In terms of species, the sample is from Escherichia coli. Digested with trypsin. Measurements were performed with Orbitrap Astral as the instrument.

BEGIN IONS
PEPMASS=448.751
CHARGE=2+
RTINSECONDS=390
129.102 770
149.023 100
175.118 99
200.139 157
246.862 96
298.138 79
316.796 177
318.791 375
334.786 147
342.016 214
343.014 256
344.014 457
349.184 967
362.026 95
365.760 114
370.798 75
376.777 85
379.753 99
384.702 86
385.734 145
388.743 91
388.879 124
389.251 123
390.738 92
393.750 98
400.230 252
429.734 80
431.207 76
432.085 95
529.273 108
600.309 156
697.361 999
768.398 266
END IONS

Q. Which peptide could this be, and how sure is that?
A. KAPAEPQR [99%]

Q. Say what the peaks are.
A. 175.118 y1; 200.139 b2; 298.138 int(PAE); 349.184 y6++; 384.702 y7++; 400.230 y3; 529.273 y4; 600.309 y5; 697.361 y6; 768.398 y7

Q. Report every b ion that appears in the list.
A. b2.

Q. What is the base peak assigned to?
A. The peak at m/z 697.361 is the ion y6, which here means the last 6 residues (PAEPQR), charge 1+.

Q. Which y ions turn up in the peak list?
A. y1, y3, y4, y5, y6 and y7.

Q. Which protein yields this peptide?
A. Dihydrolipoyl dehydrogenase (lpdA, P0A9P2), residues 256 to 263.